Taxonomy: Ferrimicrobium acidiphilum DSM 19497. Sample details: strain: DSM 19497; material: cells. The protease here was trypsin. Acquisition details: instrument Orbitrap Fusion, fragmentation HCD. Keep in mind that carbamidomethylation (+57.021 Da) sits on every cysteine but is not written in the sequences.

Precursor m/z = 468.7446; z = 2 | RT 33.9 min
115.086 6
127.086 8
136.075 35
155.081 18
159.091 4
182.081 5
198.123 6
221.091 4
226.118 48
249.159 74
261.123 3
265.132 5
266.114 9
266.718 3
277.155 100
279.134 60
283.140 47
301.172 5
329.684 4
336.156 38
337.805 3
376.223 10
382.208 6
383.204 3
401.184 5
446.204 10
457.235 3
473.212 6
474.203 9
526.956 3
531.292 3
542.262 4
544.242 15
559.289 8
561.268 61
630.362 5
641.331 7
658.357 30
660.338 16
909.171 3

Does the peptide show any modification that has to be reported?
No modifications to list.

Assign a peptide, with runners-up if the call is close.
1) YLVPQGPY (confident)

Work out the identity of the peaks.
| m/z | ion |
|---|---|
| 277.16 | b2 |
| 249.16 | a2 |
| 561.27 | y5 |
| 279.13 | y2 |
| 226.12 | int(PQ) |
| 283.14 | int(PQG) |
| 336.16 | y3 |
| 136.08 | immonium Y |
| 658.36 | b6 |
| 155.08 | int(GP) |
| 660.34 | y6 |
| 544.24 | y5-NH3 |
| 446.20 | y4-H2O |
| 376.22 | b3 |
| 127.09 | int(GP-CO) |
| 641.33 | b6-NH3 |
| 198.12 | int(PQ-CO) |
| 382.21 | int(VPQG) |
| 630.36 | a6 |
| 182.08 | y1 |
| 261.12 | y2-H2O |